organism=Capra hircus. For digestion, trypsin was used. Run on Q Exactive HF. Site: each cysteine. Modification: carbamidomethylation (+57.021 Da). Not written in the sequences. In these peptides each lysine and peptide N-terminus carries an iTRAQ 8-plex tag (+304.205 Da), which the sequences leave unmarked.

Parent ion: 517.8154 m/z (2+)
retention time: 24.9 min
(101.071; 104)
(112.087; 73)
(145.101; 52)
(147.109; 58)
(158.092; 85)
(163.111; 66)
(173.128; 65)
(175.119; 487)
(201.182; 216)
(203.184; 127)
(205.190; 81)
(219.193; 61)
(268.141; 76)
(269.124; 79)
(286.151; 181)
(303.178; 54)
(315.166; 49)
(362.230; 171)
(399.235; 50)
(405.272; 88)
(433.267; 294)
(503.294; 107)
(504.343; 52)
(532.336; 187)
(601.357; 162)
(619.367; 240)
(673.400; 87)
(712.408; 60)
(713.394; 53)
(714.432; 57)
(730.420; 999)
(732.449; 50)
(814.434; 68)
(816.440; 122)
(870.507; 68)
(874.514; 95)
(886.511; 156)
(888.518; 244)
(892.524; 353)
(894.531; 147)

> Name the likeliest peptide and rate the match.
GAVSLQR, 0.99

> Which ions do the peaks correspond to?
175.119: y1
433.267: b2
619.367: b4
532.336: b3
286.151: y2-NH3
362.230: b1
601.357: b4-H2O
503.294: y4
101.071: imm(Q)
405.272: a2
673.400: y6
158.092: y1-NH3
112.087: imm(R-NH3)
714.432: b5-H2O
303.178: y2
504.343: a3
732.449: b5
399.235: y3-NH3